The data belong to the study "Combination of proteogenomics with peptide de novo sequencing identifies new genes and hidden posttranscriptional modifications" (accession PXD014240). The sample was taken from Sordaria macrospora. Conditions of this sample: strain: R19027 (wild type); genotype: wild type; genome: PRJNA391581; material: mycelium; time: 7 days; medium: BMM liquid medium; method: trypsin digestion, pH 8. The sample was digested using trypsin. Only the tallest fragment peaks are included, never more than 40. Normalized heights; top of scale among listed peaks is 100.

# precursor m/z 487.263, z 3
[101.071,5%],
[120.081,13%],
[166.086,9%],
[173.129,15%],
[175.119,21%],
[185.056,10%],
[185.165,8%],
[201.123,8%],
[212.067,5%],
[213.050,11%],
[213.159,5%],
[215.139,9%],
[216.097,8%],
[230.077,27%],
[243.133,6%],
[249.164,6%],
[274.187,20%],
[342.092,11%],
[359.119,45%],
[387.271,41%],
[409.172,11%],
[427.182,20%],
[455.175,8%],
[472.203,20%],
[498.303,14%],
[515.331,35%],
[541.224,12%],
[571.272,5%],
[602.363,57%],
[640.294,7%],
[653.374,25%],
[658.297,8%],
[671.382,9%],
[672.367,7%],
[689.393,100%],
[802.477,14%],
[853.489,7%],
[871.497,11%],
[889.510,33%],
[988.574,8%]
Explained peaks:
m/z 175.119: y1 +R
m/z 274.187: y2 +V
m/z 387.271: y3 +I
m/z 515.331: y4 +Q
m/z 602.363: y5 +S
m/z 689.393: y6 +S
m/z 802.477: y7 +L
m/z 889.510: y8 +S
m/z 988.574: y9 +V
m/z 230.077: b2 +DN
m/z 359.119: b3 +E
m/z 472.203: b4 +I
m/z 571.272: b5 +V
m/z 658.297: b6 +S
m/z 498.303: y4-NH3
m/z 671.382: y6-H2O
m/z 672.367: y6-NH3
m/z 871.497: y8-H2O
m/z 212.067: b2-H2O
m/z 213.050: b2-NH3
m/z 342.092: b3-NH3
m/z 455.175: b4-NH3
m/z 640.294: b6-H2O
m/z 173.129: int. SL-CO
m/z 185.165: int. IV-CO
m/z 201.123: int. SL
m/z 213.159: int. IV
m/z 215.139: int. EI-CO
m/z 216.097: int. SQ
m/z 243.133: int. EI
m/z 101.071: imm Q
Top hit: DNEIVSLSSQIVR
Assignment confidence: 99%
Modified residues: none; Explained intensity: 84%; Backbone bonds with an ion: 11 of 12; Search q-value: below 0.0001; From protein: tRNA (guanine(9)-N1)-methyltransferase (SMACR_03670, A0A8S8ZWC6); Residues: 189-201; Species: Sordaria macrospora; Precursor neutral mass: 1458.767 Da; Order not shown by the fragments: D1-N2